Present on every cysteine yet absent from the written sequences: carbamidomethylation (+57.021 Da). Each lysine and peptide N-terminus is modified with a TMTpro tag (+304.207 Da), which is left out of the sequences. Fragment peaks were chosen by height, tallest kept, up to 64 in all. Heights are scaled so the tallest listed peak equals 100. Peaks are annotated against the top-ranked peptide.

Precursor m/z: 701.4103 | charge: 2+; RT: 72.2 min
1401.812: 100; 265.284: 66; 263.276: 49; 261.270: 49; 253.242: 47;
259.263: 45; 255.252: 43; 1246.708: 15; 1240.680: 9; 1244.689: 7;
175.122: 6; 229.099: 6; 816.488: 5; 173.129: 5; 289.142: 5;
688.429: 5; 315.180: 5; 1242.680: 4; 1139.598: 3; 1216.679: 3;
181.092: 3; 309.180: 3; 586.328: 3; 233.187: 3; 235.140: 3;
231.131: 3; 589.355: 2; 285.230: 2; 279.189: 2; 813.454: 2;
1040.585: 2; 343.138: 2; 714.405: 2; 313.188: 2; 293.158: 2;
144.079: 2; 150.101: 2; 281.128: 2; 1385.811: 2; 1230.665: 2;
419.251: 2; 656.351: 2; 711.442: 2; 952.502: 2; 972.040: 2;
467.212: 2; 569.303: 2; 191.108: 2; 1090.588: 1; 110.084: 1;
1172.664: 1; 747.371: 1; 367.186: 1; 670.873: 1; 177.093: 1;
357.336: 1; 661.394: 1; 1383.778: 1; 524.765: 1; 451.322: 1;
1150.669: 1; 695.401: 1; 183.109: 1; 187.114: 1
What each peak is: {"175.12": "y1", "586.33": "y6", "813.45": "y8", "1040.59": "y11", "419.25": "b2", "589.36": "b4", "688.43": "b5", "816.49": "b6", "569.30": "y6-17", "1401.81": "precursor"}
ID: GGGLVQPGGSLR, 70%
Neutral mass: 1400.806 Da

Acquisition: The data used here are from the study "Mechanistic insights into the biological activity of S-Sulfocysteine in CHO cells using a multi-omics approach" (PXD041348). The biological source of the sample is Cricetulus griseus. Recorded for this sample: run type: fraction series; strain: CHO-K1 GS; material: cells; extract: tryptic peptides, high pH reversed-phase fraction; fraction: fraction 3. The enzyme used for digestion was trypsin. The instrument used was timsTOF Pro.